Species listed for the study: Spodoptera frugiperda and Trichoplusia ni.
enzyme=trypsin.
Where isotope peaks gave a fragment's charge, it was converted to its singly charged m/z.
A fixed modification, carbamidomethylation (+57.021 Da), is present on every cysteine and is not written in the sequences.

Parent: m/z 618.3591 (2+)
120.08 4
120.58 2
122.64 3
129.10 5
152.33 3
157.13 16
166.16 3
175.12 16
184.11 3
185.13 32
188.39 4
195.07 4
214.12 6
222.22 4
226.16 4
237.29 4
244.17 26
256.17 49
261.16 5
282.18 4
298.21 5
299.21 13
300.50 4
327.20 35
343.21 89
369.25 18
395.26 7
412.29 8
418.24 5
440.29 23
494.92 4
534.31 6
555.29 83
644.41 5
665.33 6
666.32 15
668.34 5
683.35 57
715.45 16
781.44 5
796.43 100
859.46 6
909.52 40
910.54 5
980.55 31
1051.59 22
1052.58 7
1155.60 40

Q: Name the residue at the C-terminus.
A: R, arginine.

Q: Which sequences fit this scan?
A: LAAALLQPDPAR
Match probability: 99%

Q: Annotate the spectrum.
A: 157.13 -> a2 | 175.12 -> y1 | 185.13 -> b2 | 214.12 -> internal AAA | 256.17 -> b3 | 298.21 -> internal ALL | 299.21 -> a4 | 327.20 -> b4 | 343.21 -> y3 | 369.25 -> internal AALL | 412.29 -> a5 | 440.29 -> b5 | 555.29 -> y5 | 665.33 -> y6-18 | 666.32 -> y6-17 | 683.35 -> y6 | 796.43 -> y7 | 909.52 -> y8 | 980.55 -> y9 | 1051.59 -> y10

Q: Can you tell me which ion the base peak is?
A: The m/z 796.43 peak is y7, meaning the last 7 residues (LQPDPAR), charge 1+.

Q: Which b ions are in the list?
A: b2, b3, b4 and b5.

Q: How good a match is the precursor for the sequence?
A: m/z (calc) = 618.3590; error = +0.2 ppm.